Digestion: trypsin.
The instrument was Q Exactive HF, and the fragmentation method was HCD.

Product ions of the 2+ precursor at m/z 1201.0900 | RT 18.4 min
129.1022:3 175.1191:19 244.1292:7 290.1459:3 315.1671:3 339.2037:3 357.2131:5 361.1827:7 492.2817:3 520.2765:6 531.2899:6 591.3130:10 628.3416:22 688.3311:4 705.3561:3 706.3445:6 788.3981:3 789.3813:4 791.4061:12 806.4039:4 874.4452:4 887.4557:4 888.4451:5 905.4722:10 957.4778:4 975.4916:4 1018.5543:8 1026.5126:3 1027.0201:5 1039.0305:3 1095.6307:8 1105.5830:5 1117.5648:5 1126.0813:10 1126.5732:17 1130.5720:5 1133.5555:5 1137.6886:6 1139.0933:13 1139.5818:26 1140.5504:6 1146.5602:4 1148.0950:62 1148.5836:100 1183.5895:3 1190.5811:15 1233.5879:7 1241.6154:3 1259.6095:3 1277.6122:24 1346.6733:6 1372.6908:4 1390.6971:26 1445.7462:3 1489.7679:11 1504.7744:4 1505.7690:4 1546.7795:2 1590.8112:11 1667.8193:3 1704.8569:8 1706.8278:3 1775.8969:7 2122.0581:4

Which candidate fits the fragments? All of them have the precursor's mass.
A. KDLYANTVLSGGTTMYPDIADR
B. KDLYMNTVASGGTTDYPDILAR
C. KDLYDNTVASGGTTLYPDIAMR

Pick A, KDLYANTVLSGGTTMYPDIADR. In terms of matched b and y ions, the counts are 12 for A, 4 for B and 4 for C.

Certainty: firm
Peak assignments: y1 at 175.12; b8 at 905.47; b5 at 591.31; b9 at 1018.55; y3 at 361.18; b2 at 244.13; b4 at 520.28; b3 at 357.21; b10 at 1105.58; b8-NH3 at 888.45; b6-NH3 at 688.33; b7-NH3 at 789.38; b7 at 806.40; b8-H2O at 887.46; b6 at 705.36; a4 at 492.28; y2 at 290.15; b7-H2O at 788.40; b3-H2O at 339.20